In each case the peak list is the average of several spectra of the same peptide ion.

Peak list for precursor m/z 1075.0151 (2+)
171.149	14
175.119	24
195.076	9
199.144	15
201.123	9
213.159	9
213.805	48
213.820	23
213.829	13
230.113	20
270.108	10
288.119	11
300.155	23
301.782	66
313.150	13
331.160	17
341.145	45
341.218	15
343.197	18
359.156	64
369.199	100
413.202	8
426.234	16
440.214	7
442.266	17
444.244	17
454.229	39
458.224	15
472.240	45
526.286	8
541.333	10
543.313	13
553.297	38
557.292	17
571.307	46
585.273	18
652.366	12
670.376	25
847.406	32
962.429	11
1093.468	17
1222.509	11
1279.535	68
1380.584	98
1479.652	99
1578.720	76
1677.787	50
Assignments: {"171.149": "internal-VV-CO", "175.119": "y1+", "199.144": "internal-VV", "201.123": "internal-VT", "213.159": "internal-IV", "230.113": "internal-TGA", "270.108": "b3-H2O+", "288.119": "b3+", "331.160": "a4+", "341.145": "b4-H2O+", "341.218": "internal-GAIV", "343.197": "internal-TGAI", "359.156": "b4+", "369.199": "y3+", "444.244": "a5+", "454.229": "b5-H2O+", "472.240": "b5+", "543.313": "a6+", "553.297": "b6-H2O+", "571.307": "b6+", "585.273": "y5+", "652.366": "b7-H2O+", "670.376": "b7+", "847.406": "y7+", "962.429": "y8+", "1093.468": "y9+", "1222.509": "y10+", "1279.535": "y11+", "1380.584": "y12+", "1479.652": "y13+", "1578.720": "y14+", "1677.787": "y15+"}
Top hit: ETGAIVVVTGEMDYVTDGHR (very high, 99%)
Chemical formula: C91H145N25O33S; Calculated mass: 2148.0157 Da; Share of listed intensity explained: 79%; Protein's organism: Escherichia coli; Order taken from the database: E1-G3, Y14-V15, T16-D17, G18-H19

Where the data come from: The biological source of the sample is Escherichia coli. Fragmentation technique: HCD.